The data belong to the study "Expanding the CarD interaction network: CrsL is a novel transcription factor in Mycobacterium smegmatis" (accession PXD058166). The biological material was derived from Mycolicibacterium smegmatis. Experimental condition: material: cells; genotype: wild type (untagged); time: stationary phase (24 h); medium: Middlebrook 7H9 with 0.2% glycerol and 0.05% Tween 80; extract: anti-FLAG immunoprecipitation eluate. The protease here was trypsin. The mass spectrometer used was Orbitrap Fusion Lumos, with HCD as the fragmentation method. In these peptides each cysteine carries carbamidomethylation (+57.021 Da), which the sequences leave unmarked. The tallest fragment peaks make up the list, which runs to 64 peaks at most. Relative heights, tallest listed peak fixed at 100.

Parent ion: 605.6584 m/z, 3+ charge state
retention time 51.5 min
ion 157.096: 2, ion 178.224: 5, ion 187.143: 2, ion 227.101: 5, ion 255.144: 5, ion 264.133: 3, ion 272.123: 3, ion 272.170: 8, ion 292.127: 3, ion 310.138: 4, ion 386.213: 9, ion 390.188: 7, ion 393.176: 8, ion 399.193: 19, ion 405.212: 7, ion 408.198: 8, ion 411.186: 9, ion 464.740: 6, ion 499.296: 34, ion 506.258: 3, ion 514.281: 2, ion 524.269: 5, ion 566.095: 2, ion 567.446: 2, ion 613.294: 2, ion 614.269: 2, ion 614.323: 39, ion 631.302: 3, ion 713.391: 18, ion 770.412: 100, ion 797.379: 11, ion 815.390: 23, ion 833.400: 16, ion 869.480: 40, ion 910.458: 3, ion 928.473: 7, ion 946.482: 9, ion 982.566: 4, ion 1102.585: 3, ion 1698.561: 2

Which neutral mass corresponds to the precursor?
Applying (m/z − 1.00728) × 3 yields 1813.953 Da.

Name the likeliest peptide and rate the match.
QYLPETTIVGVDINPR 99%

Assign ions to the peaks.
157.10: int VG
227.10: int PE
255.14: y2-NH3
264.13: a2
272.12: int GVD
272.17: y2
292.13: b2
386.21: y3
405.21: b3
499.30: y4
613.29: b5-H2O
614.32: y5
631.30: b5
713.39: y6
770.41: y7
815.39: b7-H2O
833.40: b7
869.48: y8
928.47: b8-H2O
946.48: b8
982.57: y9

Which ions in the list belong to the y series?
y2, y3, y4, y5, y6, y7, y8 and y9.

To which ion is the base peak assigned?
m/z 770.412 is due to y7, that is, the last 7 residues (GVDINPR), charge 1+.